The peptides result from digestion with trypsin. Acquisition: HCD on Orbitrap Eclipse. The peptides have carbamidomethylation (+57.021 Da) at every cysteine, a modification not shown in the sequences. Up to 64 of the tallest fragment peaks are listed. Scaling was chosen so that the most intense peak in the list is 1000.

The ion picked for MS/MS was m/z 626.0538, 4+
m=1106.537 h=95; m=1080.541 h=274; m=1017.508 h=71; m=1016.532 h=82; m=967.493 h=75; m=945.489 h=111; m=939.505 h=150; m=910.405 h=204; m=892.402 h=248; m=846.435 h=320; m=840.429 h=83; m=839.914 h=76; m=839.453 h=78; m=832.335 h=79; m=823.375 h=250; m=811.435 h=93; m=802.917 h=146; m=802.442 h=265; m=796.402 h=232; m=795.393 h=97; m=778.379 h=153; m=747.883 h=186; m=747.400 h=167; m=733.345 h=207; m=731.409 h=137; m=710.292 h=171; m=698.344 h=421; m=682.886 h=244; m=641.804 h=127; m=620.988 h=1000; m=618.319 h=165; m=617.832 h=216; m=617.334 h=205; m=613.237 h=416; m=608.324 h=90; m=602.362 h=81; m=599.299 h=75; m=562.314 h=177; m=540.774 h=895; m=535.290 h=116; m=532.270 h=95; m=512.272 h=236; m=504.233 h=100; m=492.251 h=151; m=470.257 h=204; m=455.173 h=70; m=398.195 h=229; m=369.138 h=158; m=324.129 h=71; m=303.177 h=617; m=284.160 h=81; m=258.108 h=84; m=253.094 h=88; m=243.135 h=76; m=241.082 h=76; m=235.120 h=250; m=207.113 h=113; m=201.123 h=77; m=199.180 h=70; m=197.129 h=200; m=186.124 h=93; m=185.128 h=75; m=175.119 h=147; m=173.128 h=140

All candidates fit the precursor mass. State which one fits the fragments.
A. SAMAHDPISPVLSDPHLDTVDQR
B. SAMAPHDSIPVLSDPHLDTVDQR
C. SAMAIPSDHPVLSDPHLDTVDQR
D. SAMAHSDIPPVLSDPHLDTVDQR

Choose A, SAMAHDPISPVLSDPHLDTVDQR.

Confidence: 99%
Peak annotations: 540.774 is y9++; 303.177 is y2; 698.344 is y12++; 613.237 is b6; 846.435 is y7; 1080.541 is y9; 823.375 is b8; 235.120 is internal PH; 892.402 is b9-H2O; 512.272 is internal PVLSD; 796.402 is y14++; 733.345 is y6; 910.405 is b9; 197.129 is internal PV; 747.883 is y13++; 710.292 is b7; 618.319 is y5; 492.251 is y8++; 175.119 is y1; 173.128 is internal IS-CO; 641.804 is y11++; 504.233 is b10++; 1106.537 is b11; 253.094 is internal HD; 284.160 is internal SPV; 201.123 is internal IS; 839.914 is y15++; 324.129 is internal AHD; 455.173 is internal MAHD
Further peaks fit a co-eluting peptide: QEQELQALHAELSQVR (3+), giving 258.108 is b2; 602.362 is y5; 731.409 is y6; 802.442 is y7; 939.505 is y8